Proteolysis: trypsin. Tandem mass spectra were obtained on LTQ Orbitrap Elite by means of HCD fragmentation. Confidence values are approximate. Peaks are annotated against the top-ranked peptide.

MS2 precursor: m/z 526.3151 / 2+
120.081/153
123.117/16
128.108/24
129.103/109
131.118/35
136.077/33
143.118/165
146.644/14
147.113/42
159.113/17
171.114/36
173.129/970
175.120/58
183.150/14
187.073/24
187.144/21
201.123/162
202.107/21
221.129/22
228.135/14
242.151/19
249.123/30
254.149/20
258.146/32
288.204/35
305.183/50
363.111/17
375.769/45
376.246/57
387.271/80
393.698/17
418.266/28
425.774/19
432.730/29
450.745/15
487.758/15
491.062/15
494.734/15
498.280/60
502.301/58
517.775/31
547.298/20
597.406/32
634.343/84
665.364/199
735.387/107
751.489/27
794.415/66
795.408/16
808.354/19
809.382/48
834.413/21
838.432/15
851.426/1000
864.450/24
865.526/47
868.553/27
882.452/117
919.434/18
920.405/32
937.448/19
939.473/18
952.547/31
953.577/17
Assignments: {"y1": 175.120, "y2": 288.204, "y3": 387.271, "y5": 597.406, "y7": 751.489, "y7(2+)": 376.246, "y9": 865.526, "y10": 952.547, "b8": 665.364, "a2": 159.113}
ID: VSGGPGPLVLR (probable)
Elemental formula: C47H82N14O13
Calculated monoisotopic mass: 1050.6186 Da
Bond coverage: 7 of 10
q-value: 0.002
Residues whose order the peaks leave open: P5-G6, P7-L8